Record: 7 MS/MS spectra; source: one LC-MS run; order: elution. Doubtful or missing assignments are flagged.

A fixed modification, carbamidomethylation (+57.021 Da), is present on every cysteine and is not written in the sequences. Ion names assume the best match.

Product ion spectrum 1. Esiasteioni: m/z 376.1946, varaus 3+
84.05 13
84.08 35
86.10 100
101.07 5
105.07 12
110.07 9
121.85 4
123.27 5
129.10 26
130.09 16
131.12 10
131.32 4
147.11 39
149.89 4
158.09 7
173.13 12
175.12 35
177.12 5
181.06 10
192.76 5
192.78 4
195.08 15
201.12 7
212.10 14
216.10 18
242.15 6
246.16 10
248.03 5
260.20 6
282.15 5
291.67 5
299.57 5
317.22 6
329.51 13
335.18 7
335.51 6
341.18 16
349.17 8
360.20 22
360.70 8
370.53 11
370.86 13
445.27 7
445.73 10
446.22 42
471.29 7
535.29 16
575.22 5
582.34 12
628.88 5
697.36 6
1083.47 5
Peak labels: no ion series assigned
Potential peptides: no confident match

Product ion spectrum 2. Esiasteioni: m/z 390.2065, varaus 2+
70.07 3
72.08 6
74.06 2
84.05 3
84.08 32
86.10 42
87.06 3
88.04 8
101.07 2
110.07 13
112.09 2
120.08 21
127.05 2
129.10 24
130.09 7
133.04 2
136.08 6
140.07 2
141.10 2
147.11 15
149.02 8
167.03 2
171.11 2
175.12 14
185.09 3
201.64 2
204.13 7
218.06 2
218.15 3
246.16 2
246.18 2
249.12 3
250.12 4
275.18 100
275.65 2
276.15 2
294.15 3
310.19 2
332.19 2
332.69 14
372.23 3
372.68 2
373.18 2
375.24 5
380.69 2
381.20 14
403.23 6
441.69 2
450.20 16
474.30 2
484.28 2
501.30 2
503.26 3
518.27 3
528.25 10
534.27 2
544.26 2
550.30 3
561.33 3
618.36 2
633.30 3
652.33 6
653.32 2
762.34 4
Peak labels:
- 74.06: immonium T
- 84.05: immonium Q-NH3
- 84.08: immonium K-NH3
- 87.06: immonium N
- 101.07: a1
- 120.08: immonium F
- 129.10: y1-H2O
- 130.09: y1-NH3
- 147.11: y1
- 218.15: y2
- 275.65: y5 2+
- 332.19: y3
- 381.20: parent-H2O 2+
- 403.23: y4
- 544.26: b5-H2O
- 550.30: y5
- 633.30: b6
Potential peptides:
1) QTFANAK | moderate

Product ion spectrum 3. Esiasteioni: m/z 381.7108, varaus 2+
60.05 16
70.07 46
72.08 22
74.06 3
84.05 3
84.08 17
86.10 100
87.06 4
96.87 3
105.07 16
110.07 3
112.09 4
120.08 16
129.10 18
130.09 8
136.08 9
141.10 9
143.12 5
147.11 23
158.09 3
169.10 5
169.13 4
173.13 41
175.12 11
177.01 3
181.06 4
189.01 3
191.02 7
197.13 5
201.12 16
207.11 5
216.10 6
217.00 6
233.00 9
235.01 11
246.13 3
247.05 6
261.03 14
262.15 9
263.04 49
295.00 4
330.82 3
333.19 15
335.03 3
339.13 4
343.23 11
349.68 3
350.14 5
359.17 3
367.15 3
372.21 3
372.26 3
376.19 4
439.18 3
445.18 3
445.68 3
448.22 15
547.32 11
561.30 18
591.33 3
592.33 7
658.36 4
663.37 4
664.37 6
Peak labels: no ion series assigned
Potential peptides: unidentified

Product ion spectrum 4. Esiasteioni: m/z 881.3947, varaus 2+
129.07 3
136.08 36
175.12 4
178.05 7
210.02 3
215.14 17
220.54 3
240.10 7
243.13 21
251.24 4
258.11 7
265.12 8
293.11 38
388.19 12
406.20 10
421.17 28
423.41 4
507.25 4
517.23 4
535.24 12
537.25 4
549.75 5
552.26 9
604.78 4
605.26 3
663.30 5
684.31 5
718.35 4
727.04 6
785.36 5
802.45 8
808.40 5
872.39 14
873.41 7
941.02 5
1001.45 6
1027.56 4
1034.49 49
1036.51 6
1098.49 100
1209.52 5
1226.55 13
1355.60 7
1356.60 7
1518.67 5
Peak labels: no ion series assigned
Potential peptides: none found

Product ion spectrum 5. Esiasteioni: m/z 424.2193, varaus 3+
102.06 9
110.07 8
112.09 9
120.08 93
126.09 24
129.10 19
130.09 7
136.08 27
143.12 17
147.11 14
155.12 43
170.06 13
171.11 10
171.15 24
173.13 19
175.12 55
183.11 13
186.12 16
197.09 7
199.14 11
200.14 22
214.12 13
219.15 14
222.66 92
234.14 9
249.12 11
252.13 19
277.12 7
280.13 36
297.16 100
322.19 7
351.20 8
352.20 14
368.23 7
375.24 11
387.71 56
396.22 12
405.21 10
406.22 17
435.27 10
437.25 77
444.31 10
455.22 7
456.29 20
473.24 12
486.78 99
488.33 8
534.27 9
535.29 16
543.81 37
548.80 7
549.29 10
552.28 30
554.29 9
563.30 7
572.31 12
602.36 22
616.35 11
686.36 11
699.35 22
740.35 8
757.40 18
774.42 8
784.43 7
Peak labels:
- 102.06: immonium E
- 112.09: immonium R-NH3
- 120.08: immonium F
- 175.12: y1
- 455.22: b4-H2O
- 473.24: b4
- 534.27: y4-H2O
- 552.28: y4
- 554.29: b5-H2O
- 572.31: b5
- 699.35: y5
Potential peptides:
1) NKETVFEFTR | moderate

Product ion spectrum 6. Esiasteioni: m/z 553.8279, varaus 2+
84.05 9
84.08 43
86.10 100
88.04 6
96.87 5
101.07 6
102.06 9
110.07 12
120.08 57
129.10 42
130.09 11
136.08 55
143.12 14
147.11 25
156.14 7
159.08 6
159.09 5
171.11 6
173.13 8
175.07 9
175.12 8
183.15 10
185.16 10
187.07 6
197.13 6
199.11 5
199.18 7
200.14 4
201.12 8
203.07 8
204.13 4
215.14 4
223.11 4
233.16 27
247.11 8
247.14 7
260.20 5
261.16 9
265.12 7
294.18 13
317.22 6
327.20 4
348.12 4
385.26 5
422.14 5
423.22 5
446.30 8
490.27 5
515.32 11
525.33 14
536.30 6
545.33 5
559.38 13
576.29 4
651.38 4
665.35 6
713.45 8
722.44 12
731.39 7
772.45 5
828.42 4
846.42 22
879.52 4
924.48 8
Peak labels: no ion series assigned
Potential peptides: no reliable match

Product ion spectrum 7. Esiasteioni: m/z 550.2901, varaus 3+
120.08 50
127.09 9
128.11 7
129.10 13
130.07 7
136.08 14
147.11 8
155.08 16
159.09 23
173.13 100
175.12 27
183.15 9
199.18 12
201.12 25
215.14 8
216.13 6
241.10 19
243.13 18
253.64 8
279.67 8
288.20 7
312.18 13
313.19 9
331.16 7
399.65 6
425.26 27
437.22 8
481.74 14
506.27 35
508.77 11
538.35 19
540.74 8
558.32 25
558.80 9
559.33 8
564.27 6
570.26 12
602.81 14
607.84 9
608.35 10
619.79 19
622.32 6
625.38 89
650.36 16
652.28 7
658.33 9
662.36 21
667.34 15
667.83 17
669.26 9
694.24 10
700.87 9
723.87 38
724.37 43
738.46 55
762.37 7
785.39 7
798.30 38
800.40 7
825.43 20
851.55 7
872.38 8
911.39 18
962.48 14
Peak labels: no ion series assigned
Potential peptides: no peptide assigned

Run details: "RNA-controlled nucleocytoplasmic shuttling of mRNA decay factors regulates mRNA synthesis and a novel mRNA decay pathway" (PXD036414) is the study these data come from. Species: Saccharomyces cerevisiae. The study asks how nucleocytoplasmic shuttling of the yeast mRNA decay factor Xrn1, imported by the karyopherin Kap120 through two nuclear localization sequences, controls mRNA synthesis and decay. Proteomics runs profile the interactome of FLAG-tagged Xrn1 purified from yeast. Experimental condition: treatment: anti-FLAG pull-down (bait Xrn1-FLAG); extract: SDS-PAGE in-gel tryptic digest. Digested with trypsin. MS2 spectra: HCD, acquired on Q Exactive.